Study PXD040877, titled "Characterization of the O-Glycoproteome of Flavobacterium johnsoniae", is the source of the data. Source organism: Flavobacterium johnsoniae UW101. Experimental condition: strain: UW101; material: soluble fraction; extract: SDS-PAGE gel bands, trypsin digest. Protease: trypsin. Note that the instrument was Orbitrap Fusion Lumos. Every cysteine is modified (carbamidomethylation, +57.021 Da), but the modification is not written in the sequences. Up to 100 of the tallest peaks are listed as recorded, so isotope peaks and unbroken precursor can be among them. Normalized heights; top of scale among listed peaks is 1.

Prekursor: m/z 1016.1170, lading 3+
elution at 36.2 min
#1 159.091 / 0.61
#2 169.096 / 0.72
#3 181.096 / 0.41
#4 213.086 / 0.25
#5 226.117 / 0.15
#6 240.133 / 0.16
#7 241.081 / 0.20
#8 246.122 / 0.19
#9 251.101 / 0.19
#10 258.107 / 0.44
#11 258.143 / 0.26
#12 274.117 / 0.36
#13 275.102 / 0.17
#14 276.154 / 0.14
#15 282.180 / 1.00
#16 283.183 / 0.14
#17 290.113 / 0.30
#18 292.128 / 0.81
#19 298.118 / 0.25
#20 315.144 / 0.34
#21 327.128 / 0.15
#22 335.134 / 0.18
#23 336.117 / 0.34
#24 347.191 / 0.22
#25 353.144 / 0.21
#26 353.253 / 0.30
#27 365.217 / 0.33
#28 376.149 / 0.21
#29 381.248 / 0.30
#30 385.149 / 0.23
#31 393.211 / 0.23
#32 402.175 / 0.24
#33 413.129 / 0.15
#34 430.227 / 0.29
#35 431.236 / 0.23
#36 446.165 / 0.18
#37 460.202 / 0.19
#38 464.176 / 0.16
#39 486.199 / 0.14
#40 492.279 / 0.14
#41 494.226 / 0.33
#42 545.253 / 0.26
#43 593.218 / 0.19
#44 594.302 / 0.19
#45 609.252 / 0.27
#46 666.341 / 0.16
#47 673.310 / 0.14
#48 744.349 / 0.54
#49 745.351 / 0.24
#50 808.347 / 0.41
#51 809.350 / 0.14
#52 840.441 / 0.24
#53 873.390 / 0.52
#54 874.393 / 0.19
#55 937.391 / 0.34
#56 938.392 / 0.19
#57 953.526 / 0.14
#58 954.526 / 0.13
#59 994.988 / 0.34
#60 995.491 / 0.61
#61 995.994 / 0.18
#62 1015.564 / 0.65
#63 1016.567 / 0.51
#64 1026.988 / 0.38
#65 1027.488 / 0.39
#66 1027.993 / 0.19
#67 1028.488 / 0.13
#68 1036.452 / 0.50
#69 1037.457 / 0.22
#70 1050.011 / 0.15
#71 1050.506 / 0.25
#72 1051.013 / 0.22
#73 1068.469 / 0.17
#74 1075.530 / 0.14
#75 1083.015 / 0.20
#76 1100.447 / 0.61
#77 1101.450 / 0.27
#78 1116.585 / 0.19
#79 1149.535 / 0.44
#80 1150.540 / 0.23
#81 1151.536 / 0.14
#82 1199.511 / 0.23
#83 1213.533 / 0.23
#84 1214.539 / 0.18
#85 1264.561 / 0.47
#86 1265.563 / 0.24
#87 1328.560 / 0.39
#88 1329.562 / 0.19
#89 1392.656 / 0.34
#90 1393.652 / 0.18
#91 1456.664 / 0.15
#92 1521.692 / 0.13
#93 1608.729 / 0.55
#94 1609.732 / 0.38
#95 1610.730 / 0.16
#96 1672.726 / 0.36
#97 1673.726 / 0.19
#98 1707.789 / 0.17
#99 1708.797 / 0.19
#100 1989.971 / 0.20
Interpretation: GDYQESWQPALVSEKDLYEAQDM[+15.9949]AEK
Reliability: 0.99
Modified residues: oxidation on M23 | Chemical formula: C132H196N32O49S | Share of listed intensity explained: 60% | Residues whose order the peaks leave open: G1-Y3, S6-Q8, P9-V12, S13-E14, A20-Q21, E25-K26
Ion assignments: y2 (276.154); y3 (347.191); y4 (494.226); y5 (609.252); y7 (808.347); y8 (937.391); y9 (1100.447); y10 (1213.533); y11 (1328.560); y12 (1456.664); y14 (1672.726); y18++ (1026.988); b3 (336.117); b4 (464.176); b5 (593.218); y2-H2O (258.143); y4-CH4SO (430.227); y5-CH4SO (545.253); y6-CH4SO (673.310); y7-CH4SO (744.349); y8-CH4SO (873.390); y9-CH4SO (1036.452); y10-CH4SO (1149.535); y11-CH4SO (1264.561); y12-CH4SO (1392.656); y13-CH4SO (1521.692); y14-CH4SO (1608.729); y15-CH4SO (1707.789); y18-CH4SO++ (994.988); b4-H2O (446.165); internal PAL (282.180); internal PALV (381.248); internal SWQ (402.175); internal SEKD (460.202); imm. W (159.091); internal PAL 13C (283.183); y7-CH4SO 13C (745.351); y7 13C (809.350); y8-CH4SO 13C (874.393); y8 13C (938.392); y18-CH4SO++ 13C (995.491); y18-CH4SO++ 13C2 (995.994); y18++ 13C (1027.488); y18++ 13C2 (1027.993); y18++ 13C3 (1028.488); y9-CH4SO 13C (1037.457); y9 13C (1101.450); y10-CH4SO 13C (1150.540); y10-CH4SO 13C2 (1151.536); y10 13C (1214.539); y11-CH4SO 13C (1265.563); y11 13C (1329.562); y12-CH4SO 13C (1393.652); y14-CH4SO 13C (1609.732); y14-CH4SO 13C2 (1610.730); y14 13C (1673.726); y15-CH4SO 13C (1708.797)